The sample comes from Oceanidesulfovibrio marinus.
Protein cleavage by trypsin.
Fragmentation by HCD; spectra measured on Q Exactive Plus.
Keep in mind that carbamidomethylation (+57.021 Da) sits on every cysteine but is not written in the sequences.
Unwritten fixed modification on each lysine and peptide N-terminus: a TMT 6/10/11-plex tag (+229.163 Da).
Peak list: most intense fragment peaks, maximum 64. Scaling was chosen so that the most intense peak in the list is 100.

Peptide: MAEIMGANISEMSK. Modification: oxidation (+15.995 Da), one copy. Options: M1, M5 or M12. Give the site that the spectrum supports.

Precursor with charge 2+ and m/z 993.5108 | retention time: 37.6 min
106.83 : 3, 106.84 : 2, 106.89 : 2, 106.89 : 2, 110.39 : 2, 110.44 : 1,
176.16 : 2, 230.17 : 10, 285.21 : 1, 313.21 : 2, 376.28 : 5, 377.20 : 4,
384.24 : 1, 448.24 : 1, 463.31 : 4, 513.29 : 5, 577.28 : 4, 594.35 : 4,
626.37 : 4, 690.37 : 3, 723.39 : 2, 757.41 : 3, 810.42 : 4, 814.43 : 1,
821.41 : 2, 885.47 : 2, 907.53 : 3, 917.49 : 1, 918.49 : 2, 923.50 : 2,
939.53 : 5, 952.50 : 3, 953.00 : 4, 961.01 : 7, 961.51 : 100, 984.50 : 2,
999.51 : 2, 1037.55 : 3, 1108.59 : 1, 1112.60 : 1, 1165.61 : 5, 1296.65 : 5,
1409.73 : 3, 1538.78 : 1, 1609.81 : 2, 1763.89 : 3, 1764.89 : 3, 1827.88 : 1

Result: site M1, M[Oxidation]AEIMGANISEMSK. The modification must be on M1, not on M5, to fit b1 at 377.20, b3 at 577.28 and y10 at 1296.65. Supporting ion data: y5 at 810.42, y9 at 1165.61 and y10 at 1296.65. Fit: M1, not M12.

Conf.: confident, 99%
Annotated peaks:
376.28,y1
463.31,y2
594.35,y3
723.39,y4
810.42,y5
923.50,y6
1037.55,y7
1108.59,y8
1165.61,y9
1296.65,y10
1409.73,y11
1538.78,y12
1609.81,y13
377.20,b1
448.24,b2
577.28,b3
690.37,b4
821.41,b5
384.24,b2-CH4SO
513.29,b3-CH4SO
626.37,b4-CH4SO
757.41,b5-CH4SO
814.43,b6-CH4SO
885.47,b7-CH4SO
999.51,b8-CH4SO
1112.60,b9-CH4SO
961.51,p-CH4SO++
984.50,p-H2O++
230.17,tag ion